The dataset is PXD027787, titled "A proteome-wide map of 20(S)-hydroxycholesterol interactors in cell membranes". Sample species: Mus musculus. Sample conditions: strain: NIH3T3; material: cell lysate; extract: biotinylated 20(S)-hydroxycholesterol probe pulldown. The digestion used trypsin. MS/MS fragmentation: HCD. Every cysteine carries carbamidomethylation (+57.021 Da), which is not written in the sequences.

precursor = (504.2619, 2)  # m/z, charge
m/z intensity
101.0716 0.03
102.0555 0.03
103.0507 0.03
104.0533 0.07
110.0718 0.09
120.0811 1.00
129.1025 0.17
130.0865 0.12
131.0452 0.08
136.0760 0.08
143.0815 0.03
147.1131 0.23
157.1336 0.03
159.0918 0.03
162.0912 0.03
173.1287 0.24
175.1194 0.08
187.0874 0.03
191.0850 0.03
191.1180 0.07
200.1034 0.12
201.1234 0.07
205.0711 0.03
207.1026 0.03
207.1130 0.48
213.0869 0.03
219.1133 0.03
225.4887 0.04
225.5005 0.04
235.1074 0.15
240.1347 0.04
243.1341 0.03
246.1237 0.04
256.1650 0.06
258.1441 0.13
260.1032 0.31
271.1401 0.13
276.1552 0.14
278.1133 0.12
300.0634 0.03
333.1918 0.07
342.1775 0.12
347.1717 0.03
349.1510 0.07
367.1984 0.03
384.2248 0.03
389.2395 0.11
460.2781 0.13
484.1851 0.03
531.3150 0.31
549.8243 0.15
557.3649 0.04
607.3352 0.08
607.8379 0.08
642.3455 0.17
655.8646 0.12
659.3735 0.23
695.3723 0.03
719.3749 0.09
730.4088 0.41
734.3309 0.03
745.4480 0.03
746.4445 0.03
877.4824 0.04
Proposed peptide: (+43.01)-SFAQAAIEK
Chance of being right: 90%
Modified residues: carbamylation on the N-terminus; Chemical formula: C44H70N12O15; Calculated mass: 1006.5084 Da; Mass error: +0.9 ppm; Backbone bonds with an ion: 8 of 8; Protein: Isoleucine--tRNA ligase, mitochondrial (Iars2, Q8BIJ6); Protein positions: 186-194; Protein's organism: Mus musculus; Observed mass: 1006.509 Da; Residues the ladder does not order: none
Labelled peaks: 147.1131 -> y1 | 276.1552 -> y2 | 389.2395 -> y3 | 460.2781 -> y4 | 531.3150 -> y5 | 659.3735 -> y6 | 730.4088 -> y7 | 877.4824 -> y8 | 131.0452 -> b1 | 278.1133 -> b2 | 349.1510 -> b3 | 129.1025 -> y1-H2O | 130.0865 -> y1-NH3 | 258.1441 -> y2-H2O | 642.3455 -> y6-NH3 | 260.1032 -> b2-H2O | 103.0507 -> a1 | 143.0815 -> int AA | 191.1180 -> int FA-CO | 200.1034 -> int AQ | 219.1133 -> int FA | 243.1341 -> int IE | 256.1650 -> int AAI | 271.1401 -> int AQA | 342.1775 -> int AQAA | 347.1717 -> int FAQ | 384.2248 -> int QAAI | 101.0716 -> immonium Q | 102.0555 -> immonium E | 120.0811 -> immonium F